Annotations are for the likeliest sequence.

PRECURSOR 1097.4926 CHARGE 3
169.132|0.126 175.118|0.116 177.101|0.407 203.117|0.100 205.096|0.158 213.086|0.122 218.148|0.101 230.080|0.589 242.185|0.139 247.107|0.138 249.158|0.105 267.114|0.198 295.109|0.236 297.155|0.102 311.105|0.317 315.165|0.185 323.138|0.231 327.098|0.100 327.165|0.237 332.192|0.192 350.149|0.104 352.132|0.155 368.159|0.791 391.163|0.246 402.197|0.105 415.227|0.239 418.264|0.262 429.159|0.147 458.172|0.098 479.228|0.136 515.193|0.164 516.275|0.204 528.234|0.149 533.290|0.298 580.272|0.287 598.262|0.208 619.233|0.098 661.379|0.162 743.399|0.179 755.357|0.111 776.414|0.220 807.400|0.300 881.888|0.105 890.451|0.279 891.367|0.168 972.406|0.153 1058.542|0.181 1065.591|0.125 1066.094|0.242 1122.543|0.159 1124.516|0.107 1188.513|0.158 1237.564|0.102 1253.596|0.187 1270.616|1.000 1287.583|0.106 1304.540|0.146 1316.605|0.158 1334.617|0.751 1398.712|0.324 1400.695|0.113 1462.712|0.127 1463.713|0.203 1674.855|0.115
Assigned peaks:
m/z 177.101: a2
m/z 205.096: b2
m/z 218.148: y2
m/z 315.165: y3-NH3
m/z 332.192: y3
m/z 350.149: b3-H2O
m/z 368.159: b3
m/z 402.197: internal SSNI
m/z 415.227: y4-CH4SO
m/z 429.159: internal PDSE
m/z 458.172: internal FYM(ox)
m/z 479.228: y4
m/z 515.193: b4
m/z 516.275: y5-CH4SO
m/z 580.272: y5
m/z 598.262: b5-CH4SO
m/z 743.399: y7-CH4SO
m/z 807.400: y7
m/z 1058.542: y10-CH4SO
m/z 1122.543: y10
m/z 1237.564: y11
m/z 1270.616: y12-CH4SO
m/z 1316.605: y12-H2O
m/z 1334.617: y12
m/z 1398.712: y13-CH4SO
m/z 1462.712: y13
m/z 1463.713: y13 iso1
m/z 1674.855: y15-CH4SO
Candidates:
#1 GFYM(ox)FSDGTESSNIYLKPDSEVNLTM(ox)NAK, 0.90
Modified residues: oxidation on M4 and oxidation on M26
Theoretical neutral mass: 3289.4795 Da
Error: -7.1 ppm
Matched intensity: 52%
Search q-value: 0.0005
Measured neutral mass: 3289.456 Da
Order not fixed by the main ion series: G1-F2, F5-L16, S20-V22, N23-L24, A28-K29

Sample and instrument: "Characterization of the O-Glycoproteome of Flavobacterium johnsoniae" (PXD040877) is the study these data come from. The sample is from Flavobacterium johnsoniae UW101. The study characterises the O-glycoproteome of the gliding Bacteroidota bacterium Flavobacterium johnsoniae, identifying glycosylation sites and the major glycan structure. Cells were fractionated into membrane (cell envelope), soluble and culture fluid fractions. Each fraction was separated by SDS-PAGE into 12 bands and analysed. The sample: strain: UW101; material: soluble fraction; extract: SDS-PAGE gel bands, trypsin digest. Digested with trypsin. Instrument of acquisition: Orbitrap Fusion Lumos.